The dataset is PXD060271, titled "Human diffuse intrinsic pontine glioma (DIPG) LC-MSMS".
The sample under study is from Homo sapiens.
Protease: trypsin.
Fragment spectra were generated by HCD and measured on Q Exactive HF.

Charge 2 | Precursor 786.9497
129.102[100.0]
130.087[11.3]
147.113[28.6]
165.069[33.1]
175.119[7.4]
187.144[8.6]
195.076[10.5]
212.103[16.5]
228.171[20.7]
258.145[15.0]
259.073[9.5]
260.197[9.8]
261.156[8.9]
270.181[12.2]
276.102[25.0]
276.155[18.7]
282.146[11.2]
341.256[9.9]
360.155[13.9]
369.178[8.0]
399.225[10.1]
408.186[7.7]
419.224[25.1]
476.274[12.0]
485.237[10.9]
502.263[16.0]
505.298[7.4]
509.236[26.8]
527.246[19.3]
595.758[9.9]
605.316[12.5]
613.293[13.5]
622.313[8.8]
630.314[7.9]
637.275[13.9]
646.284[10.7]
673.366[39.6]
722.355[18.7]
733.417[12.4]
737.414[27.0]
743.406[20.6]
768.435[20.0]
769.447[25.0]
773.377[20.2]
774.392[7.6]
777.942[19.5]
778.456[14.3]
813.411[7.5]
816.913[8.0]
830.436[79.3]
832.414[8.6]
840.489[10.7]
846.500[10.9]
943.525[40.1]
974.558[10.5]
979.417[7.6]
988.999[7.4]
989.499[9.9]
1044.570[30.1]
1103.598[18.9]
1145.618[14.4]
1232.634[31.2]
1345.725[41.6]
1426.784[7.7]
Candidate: VKLEEQLKETVEK
P(correct): 99%
Other possibilities: none
PTMs: none
Elemental formula: C69H121N17O24
Calculated mass: 1571.8770 Da
Mass error: +5.0 ppm
Bonds covered: 11 of 12
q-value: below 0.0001
Protein match: GrpE protein homolog 1, mitochondrial (GRPEL1, Q9HAV7)
Organism: Homo sapiens
Stretches of unproven order: T10-V11
Labelled peaks:
  147.11 y1
  276.16 y2
  476.27 y4
  605.32 y5
  733.42 y6
  846.50 y7
  974.56 y8
  1103.60 y9
  1232.63 y10
  1345.73 y11
  673.37 y11++
  737.41 y12++
  228.17 b2
  341.26 b3
  840.49 b7
  1426.78 b12
  129.10 y1-H2O
  130.09 y1-NH3
  258.15 y2-H2O
  777.94 precursor-H2O++